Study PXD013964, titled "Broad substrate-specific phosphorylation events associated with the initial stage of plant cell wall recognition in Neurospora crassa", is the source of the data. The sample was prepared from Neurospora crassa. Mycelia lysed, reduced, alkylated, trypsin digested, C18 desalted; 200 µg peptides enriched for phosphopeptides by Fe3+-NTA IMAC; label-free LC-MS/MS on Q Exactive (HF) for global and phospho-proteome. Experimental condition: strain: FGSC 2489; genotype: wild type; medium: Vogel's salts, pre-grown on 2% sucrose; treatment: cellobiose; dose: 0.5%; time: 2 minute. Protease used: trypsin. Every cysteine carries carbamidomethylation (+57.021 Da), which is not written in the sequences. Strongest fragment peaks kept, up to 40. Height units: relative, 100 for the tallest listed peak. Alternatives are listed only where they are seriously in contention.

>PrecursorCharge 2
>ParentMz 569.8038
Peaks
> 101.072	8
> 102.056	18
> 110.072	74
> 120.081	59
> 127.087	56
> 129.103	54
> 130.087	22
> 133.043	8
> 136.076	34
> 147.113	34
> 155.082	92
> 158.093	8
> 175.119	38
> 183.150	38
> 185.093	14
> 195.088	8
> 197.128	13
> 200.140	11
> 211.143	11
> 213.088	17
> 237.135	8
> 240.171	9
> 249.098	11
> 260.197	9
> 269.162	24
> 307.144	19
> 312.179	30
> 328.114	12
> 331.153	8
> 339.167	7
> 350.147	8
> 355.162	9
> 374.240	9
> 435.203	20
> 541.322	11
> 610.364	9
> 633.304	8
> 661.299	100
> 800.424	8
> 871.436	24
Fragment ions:
102.056 imm E
127.087 a2+
129.103 y1-H2O+
130.087 y1-NH3+
133.043 imm C(cam)
147.113 y1+
155.082 b2+
240.171 a3+
307.144 y2+
331.153 y6++
355.162 PEGA internal
435.203 y4+
661.299 y6+
871.436 y8+
Candidates, best first:
1. GPIPIPEGACK: 0.90
Mods: only the fixed ones
Theoretical neutral mass: 1137.5852 Da
Species: Neurospora crassa
Measured neutral mass: 1137.593 Da
Residues whose order the peaks leave open: G1-P2, P4-I5, P6-E7, G8-A9